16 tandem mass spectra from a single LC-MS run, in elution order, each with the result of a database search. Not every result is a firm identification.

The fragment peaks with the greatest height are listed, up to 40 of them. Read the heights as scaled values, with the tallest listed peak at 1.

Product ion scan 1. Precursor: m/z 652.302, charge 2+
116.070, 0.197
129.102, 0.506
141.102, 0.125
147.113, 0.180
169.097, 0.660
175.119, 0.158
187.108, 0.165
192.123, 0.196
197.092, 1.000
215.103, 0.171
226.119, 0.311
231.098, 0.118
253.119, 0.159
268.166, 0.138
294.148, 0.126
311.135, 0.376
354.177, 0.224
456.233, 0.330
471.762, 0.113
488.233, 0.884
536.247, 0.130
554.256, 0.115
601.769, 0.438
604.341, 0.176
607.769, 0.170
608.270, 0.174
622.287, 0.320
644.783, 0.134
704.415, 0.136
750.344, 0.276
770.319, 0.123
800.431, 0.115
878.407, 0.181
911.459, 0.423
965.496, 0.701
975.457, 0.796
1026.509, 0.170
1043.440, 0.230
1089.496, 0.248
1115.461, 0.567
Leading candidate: [+42.0106]-TANPQQAEQM[+15.9949]K
Chance of being right: 85%
Elemental formula: C52H86N16O21S
Peak annotations: 116.07 = a1, 129.10 = y1-H2O, 147.11 = y1, 187.11 = a2, 197.09 = b2-H2O, 215.10 = b2, 226.12 = internal PQ, 294.15 = y2, 311.14 = b3-H2O, 354.18 = internal PQQ, 456.23 = y8-CH4SO 2+, 488.23 = y8 2+, 536.25 = b5-H2O, 554.26 = b5, 622.29 = y5, 750.34 = y6, 878.41 = y7, 911.46 = y8-CH4SO, 975.46 = y8, 1089.50 = y9

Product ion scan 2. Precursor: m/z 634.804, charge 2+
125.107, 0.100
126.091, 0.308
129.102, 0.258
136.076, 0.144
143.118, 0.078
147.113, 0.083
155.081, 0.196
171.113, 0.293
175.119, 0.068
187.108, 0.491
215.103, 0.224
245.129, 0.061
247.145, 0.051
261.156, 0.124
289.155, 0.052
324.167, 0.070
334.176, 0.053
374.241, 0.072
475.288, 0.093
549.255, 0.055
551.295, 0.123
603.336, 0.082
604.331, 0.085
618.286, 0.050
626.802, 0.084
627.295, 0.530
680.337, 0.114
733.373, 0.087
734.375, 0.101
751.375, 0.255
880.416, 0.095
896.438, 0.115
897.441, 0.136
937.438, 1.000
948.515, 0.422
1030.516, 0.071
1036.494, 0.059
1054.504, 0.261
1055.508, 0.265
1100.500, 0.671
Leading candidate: AE[+14.0157]GTYEETLNK
Chance of being right: 90%
Elemental formula: C54H85N13O22
Peak annotations: 129.10 = y1-H2O, 136.08 = imm. Y, 147.11 = y1, 187.11 = a2, 215.10 = b2, 261.16 = y2, 374.24 = y3, 475.29 = y4, 604.33 = y5, 733.37 = y6, 896.44 = y7, 1036.49 = y9-H2O, 1054.50 = y9, 1055.51 = y9 M+1

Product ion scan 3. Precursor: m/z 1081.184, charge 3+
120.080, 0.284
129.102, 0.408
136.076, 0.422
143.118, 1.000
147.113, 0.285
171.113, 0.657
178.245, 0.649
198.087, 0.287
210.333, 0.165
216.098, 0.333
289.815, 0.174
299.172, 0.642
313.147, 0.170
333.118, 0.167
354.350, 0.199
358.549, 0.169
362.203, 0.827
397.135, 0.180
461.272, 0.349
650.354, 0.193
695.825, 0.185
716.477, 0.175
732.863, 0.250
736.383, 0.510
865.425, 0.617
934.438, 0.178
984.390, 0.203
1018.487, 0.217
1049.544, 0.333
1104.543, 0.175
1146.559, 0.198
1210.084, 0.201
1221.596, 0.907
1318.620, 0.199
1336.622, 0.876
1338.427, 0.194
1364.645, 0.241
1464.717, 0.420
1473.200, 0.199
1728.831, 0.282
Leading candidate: AVQSESGFQTTYTLTYKN[+0.9840]GDAIESSTVSQK
Chance of being right: 90%
Elemental formula: C139H217N35O54
Peak annotations: 120.08 = imm. F, 129.10 = y1-H2O, 136.08 = imm. Y, 143.12 = a2, 147.11 = y1, 171.11 = b2, 198.09 = internal QS-H2O, 216.10 = internal QS, 299.17 = b3, 362.20 = y3, 461.27 = y4, 732.86 = y14 2+, 736.38 = y7, 865.43 = y8, 1049.54 = y10, 1146.56 = y11-H2O, 1210.08 = y22-NH3 2+, 1221.60 = y12, 1318.62 = y13-H2O, 1336.62 = y13, 1464.72 = y14, 1728.83 = y16

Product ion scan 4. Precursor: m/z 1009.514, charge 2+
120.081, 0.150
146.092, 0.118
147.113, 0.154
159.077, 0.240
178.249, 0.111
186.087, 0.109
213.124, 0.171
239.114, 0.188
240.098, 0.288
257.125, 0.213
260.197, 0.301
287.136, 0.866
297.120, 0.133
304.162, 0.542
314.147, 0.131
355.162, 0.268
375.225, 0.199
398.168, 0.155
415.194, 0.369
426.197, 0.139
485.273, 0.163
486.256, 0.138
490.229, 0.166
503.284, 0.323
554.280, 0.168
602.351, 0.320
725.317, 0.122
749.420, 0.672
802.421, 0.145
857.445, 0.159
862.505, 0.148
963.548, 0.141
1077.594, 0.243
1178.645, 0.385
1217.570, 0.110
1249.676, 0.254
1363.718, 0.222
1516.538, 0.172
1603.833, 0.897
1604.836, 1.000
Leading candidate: TGQQPE[+14.0157]NATNTIFVQDIK
Chance of being right: 90%
Elemental formula: C87H140N24O31; Organism: Prevotella intermedia
Peak annotations: 120.08 = imm. F, 147.11 = y1, 159.08 = b2, 186.09 = internal GQ, 257.13 = internal QQ, 260.20 = y2, 287.14 = b3, 314.15 = internal GQQ, 355.16 = internal PE[+14.0157]N, 375.23 = y3, 398.17 = b4-NH3, 415.19 = b4, 426.20 = internal PE[+14.0157]NA, 485.27 = y4-H2O, 486.26 = y4-NH3, 490.23 = internal FVQD, 503.28 = y4, 602.35 = y5, 749.42 = y6, 802.42 = y14 2+, 857.45 = y15-H2O 2+, 862.51 = y7, 963.55 = y8, 1077.59 = y9, 1178.65 = y10, 1249.68 = y11, 1363.72 = y12, 1603.83 = y14, 1604.84 = y14 M+1

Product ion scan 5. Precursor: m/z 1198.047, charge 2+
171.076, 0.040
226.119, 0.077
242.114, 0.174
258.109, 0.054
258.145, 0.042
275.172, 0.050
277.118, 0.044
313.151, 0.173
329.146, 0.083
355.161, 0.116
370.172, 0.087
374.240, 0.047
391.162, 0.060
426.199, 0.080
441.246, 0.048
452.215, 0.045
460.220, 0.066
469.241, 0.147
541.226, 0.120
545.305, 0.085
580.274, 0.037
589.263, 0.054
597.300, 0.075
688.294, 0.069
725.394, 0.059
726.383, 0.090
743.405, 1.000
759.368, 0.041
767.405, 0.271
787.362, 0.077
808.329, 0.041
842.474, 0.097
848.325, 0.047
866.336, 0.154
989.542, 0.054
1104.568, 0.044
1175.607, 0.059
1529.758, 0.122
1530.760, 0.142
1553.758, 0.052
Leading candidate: [+42.0106]-SGAAFENM[+15.9949]PQEADFVPTGNVQK
Chance of being right: 85%
Elemental formula: C103H155N27O37S
Peak annotations: 226.12 = internal PQ, 258.11 = b3, 258.15 = y2-NH3, 275.17 = y2, 277.12 = internal FE, 329.15 = b4, 355.16 = internal PQE, 370.17 = internal PTGN, 374.24 = y3, 391.16 = internal FEN, 426.20 = internal PQEA, 469.24 = internal PTGNV, 541.23 = internal PQEAD, 545.31 = y5, 597.30 = internal PTGNVQ, 688.29 = internal PQEADF, 725.39 = y7-H2O, 726.38 = y7-NH3, 743.41 = y7, 842.47 = y8, 848.33 = b8-H2O, 866.34 = b8, 989.54 = y9, 1104.57 = y10, 1175.61 = y11, 1529.76 = y14, 1530.76 = y14 M+1

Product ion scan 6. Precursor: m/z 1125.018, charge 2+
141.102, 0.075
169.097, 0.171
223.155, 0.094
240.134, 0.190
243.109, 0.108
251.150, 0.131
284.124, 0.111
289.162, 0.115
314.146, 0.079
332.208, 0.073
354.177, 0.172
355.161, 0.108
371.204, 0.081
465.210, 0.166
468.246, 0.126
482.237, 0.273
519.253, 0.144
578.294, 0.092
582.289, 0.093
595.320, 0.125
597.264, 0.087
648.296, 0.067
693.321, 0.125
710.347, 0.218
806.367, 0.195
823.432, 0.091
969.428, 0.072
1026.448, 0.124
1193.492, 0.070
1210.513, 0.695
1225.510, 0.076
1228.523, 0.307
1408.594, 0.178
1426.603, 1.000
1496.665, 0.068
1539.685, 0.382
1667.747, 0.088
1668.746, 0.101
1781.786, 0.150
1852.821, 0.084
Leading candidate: no peptide assigned

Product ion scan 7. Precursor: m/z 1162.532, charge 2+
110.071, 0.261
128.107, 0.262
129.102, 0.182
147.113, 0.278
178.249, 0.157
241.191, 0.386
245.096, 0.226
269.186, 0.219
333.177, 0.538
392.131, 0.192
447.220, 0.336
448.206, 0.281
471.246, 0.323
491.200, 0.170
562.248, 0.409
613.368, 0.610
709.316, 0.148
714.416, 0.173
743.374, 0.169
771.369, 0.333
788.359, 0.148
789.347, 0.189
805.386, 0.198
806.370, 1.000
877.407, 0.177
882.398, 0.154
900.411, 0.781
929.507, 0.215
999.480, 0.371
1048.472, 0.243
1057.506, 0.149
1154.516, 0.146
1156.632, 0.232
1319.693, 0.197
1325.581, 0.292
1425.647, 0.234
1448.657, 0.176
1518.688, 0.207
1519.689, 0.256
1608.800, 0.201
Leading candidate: no reliable match

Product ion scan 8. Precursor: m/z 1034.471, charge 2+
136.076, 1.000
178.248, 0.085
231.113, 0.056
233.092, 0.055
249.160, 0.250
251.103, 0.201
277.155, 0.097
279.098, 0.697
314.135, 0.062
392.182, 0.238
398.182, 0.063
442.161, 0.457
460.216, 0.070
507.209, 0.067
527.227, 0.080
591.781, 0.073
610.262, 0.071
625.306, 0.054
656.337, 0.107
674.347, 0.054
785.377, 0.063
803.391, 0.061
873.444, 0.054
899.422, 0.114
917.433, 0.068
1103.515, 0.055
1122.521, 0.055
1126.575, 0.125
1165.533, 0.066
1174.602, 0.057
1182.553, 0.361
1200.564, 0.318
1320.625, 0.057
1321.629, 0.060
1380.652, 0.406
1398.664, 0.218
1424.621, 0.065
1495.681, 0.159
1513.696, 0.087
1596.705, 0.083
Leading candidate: unknown

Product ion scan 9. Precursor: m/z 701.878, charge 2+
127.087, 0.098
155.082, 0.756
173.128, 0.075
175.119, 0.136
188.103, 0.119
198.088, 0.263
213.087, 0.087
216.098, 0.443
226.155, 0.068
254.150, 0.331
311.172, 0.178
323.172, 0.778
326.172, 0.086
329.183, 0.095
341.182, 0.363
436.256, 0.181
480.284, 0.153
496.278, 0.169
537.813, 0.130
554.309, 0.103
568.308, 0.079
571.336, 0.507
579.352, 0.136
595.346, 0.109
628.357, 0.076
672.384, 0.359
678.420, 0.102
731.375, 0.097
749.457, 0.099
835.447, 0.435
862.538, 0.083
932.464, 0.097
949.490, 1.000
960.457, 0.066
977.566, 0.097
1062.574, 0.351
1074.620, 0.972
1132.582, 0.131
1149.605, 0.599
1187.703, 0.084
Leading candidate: [+26.0157]-AGVSLNYTPWLR
Chance of being right: 90%
Peak annotations: 127.09 = a2, 155.08 = b2, 175.12 = y1, 226.16 = a3, 254.15 = b3, 323.17 = b4-H2O, 341.18 = b4, 436.26 = b5-H2O, 554.31 = y4-NH3, 568.31 = b6, 571.34 = y4, 672.38 = y5, 731.38 = b7, 835.45 = y6, 932.46 = y7-NH3, 949.49 = y7, 1062.57 = y8, 1132.58 = y9-NH3, 1149.61 = y9

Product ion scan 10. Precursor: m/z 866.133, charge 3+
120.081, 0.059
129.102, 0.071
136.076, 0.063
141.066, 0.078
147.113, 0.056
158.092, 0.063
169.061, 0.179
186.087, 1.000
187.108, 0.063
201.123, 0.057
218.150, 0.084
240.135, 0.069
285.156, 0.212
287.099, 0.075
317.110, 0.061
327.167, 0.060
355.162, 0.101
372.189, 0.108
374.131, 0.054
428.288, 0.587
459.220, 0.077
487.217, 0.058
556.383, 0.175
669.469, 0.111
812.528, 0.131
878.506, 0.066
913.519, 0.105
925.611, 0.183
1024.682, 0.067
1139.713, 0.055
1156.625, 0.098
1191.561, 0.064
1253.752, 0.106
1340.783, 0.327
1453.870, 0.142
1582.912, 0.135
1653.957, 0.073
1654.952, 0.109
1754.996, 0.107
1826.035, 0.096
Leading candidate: none found

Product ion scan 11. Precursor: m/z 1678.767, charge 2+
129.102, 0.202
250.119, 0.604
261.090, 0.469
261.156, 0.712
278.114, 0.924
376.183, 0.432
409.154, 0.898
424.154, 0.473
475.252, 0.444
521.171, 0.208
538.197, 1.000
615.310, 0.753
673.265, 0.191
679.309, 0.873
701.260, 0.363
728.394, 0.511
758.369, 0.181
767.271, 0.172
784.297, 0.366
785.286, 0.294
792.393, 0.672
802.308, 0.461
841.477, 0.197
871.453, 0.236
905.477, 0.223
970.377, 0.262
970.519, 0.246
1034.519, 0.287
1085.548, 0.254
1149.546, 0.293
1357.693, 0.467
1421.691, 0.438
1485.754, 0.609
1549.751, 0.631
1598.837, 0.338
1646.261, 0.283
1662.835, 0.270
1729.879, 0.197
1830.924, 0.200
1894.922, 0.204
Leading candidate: NYMEYTWDGSTLTMLGAGSKDEILGM[+15.9949]VDNK picked at isotope +1
Chance of being right: 99%
Elemental formula: C144H223N35O51S3
Peak annotations: 129.10 = y1-H2O, 250.12 = a2, 261.09 = b2-NH3, 261.16 = y2, 278.11 = b2, 376.18 = y3, 409.15 = b3, 424.15 = internal YME, 475.25 = y4, 521.17 = b4-NH3, 538.20 = b4, 615.31 = y6-CH4SO, 673.27 = a5, 679.31 = y6, 701.26 = b5, 728.39 = y7-CH4SO, 784.30 = b6-H2O, 785.29 = b6-NH3, 792.39 = y7, 802.31 = b6, 841.48 = y8-CH4SO, 905.48 = y8, 970.38 = b7-H2O, 970.52 = y9-CH4SO, 1034.52 = y9, 1085.55 = y10-CH4SO, 1149.55 = y10, 1357.69 = y13-CH4SO, 1421.69 = y13, 1485.75 = y15-CH4SO, 1549.75 = y15, 1598.84 = y16-CH4SO, 1646.26 = precursor-CH4SO 2+, 1662.84 = y16, 1729.88 = y17-CH4SO, 1830.92 = y18-CH4SO, 1894.92 = y18

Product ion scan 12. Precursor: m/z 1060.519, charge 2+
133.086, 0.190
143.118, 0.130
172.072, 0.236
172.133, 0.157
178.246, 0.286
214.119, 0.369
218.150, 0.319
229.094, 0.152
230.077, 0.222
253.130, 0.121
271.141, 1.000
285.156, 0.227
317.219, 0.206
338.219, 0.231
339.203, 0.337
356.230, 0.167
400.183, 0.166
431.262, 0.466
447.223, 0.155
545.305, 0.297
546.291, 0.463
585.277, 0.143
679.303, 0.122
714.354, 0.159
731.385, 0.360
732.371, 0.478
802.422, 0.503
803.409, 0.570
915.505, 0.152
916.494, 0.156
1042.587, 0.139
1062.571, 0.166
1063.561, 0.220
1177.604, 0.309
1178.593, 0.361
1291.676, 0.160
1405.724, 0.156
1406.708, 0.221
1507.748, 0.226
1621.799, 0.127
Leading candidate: VNGLNDTDIDFIAWN[+0.9840]NVAK
Chance of being right: 90%
Lower-ranked matches: VNGLNDTDIDFIAWNN[+0.9840]VAK (5%)
Elemental formula: C94H142N24O32
Peak annotations for the first candidate: 172.07 = internal NG, 214.12 = b2, 218.15 = y2, 230.08 = internal ND, 253.13 = b3-H2O, 271.14 = b3, 285.16 = internal NGL, 317.22 = y3, 400.18 = internal GLND, 431.26 = y4, 447.22 = internal DFIA, 546.29 = y5, 714.35 = b7, 732.37 = y6, 803.41 = y7, 916.49 = y8, 1063.56 = y9, 1178.59 = y10, 1291.68 = y11, 1406.71 = y12, 1507.75 = y13

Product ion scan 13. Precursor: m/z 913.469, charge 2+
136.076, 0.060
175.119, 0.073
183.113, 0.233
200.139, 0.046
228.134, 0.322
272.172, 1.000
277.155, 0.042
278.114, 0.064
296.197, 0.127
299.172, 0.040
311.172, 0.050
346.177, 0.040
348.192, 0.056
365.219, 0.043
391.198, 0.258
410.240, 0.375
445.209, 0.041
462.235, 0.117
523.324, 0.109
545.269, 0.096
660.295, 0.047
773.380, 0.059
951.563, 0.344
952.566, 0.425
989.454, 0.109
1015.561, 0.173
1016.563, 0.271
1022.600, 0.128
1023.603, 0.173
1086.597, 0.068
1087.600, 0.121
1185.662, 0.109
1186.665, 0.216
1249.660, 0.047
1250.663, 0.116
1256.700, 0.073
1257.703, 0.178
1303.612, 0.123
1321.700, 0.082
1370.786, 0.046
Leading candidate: [+26.0157]-VGLNISNITDIDGTDPR
Chance of being right: 90%
Peak annotations: 175.12 = y1, 183.11 = b2, 272.17 = y2, 296.20 = b3, 410.24 = b4, 523.32 = b5, 545.27 = y5, 660.30 = y6, 773.38 = y7, 989.45 = y9, 1303.61 = y12

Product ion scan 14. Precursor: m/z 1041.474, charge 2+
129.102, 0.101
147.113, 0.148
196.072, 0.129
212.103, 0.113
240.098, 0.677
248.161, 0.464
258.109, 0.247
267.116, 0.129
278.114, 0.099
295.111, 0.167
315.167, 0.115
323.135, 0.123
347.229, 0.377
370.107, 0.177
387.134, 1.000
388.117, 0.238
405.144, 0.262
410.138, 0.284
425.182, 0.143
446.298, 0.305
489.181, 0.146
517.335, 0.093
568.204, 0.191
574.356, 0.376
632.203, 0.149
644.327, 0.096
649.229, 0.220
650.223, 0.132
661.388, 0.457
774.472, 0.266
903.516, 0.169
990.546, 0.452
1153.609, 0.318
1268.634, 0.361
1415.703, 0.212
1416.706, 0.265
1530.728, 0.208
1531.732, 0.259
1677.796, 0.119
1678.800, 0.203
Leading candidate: [+42.0106]-TNM[+15.9949]FDFDYSELSGAVVTK
Chance of being right: 60%
Peak annotations: 129.10 = y1-H2O, 147.11 = y1, 240.10 = b2-H2O, 248.16 = y2, 258.11 = b2, 267.12 = internal M[+15.9949]F-CO, 295.11 = internal M[+15.9949]F, 315.17 = internal SGAV, 347.23 = y3, 387.13 = b3-H2O, 388.12 = b3-NH3, 405.14 = b3, 410.14 = internal M[+15.9949]FD, 446.30 = y4, 517.34 = y5, 574.36 = y6, 649.23 = b5-H2O, 661.39 = y7, 774.47 = y8, 903.52 = y9, 990.55 = y10, 1153.61 = y11, 1268.63 = y12, 1415.70 = y13, 1416.71 = y13 M+1, 1530.73 = y14, 1531.73 = y14 M+1, 1677.80 = y15, 1678.80 = y15 M+1

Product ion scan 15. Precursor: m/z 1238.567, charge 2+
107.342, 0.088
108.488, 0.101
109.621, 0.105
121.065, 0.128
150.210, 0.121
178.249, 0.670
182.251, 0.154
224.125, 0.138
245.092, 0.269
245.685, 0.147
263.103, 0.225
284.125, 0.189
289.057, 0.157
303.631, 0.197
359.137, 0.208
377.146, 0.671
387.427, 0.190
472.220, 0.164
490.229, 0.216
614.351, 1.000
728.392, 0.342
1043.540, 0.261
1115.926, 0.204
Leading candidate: [+42.0106]-YGNLFDM[+15.9949]YEEITDVNPGELAK
Chance of being right: 40%
Peak annotations: 245.09 = b2-H2O, 263.10 = b2, 284.13 = internal PGE, 359.14 = b3-H2O, 377.15 = b3, 472.22 = b4-H2O, 490.23 = b4, 614.35 = y6, 728.39 = y7, 1043.54 = y10

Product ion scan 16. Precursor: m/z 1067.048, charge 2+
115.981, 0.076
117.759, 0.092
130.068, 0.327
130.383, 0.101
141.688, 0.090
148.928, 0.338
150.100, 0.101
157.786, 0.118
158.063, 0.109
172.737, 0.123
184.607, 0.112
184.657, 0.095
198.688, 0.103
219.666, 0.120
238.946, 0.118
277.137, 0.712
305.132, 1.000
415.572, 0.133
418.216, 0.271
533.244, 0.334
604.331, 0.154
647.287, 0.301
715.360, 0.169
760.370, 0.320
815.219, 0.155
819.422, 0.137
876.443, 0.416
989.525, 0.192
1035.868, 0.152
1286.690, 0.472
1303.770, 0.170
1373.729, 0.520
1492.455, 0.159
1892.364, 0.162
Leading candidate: [+26.0157]-MFLDNISPSLIGSQGTDIAK
Chance of being right: 90%
Peak annotations: 130.07 = a1, 158.06 = b1, 277.14 = a2, 305.13 = b2, 418.22 = b3, 533.24 = b4, 604.33 = y6, 647.29 = b5, 715.36 = y7-NH3, 760.37 = b6, 819.42 = y8, 876.44 = y9, 989.53 = y10, 1286.69 = y13, 1373.73 = y14

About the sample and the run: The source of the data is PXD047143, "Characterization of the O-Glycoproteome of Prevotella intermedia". The sample was sourced from Prevotella intermedia ATCC 25611 = DSM 20706. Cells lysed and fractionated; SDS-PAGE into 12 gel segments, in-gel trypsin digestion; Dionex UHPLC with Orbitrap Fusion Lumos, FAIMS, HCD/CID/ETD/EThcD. Experimental condition: strain: ATCC 25611. The peptides come from proteins digested with trypsin. Recorded on Orbitrap Fusion Lumos.